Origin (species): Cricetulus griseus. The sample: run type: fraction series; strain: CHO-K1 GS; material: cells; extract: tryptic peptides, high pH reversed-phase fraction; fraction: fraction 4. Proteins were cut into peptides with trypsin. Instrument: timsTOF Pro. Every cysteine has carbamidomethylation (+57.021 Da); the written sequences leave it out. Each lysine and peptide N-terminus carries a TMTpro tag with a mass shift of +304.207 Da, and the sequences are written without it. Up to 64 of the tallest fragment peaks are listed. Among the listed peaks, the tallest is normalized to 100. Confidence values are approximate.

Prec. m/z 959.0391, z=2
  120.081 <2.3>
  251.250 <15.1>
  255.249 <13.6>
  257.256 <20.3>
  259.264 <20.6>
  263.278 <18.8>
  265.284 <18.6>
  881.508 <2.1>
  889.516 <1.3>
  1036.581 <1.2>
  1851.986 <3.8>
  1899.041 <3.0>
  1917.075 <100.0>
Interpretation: TVYNVFGFSFK
Chance of being right: 0.60
Precursor neutral mass: 1916.064 Da
Ions assigned:
  120.081 <2.3> [imm(F)]
  251.250 <15.1> [?]
  255.249 <13.6> [?]
  257.256 <20.3> [?]
  259.264 <20.6> [?]
  263.278 <18.8> [?]
  265.284 <18.6> [?]
  881.508 <2.1> [b5]
  889.516 <1.3> [y5]
  1036.581 <1.2> [y6]
  1851.986 <3.8> [?]
  1899.041 <3.0> [?]
  1917.075 <100.0> [precursor]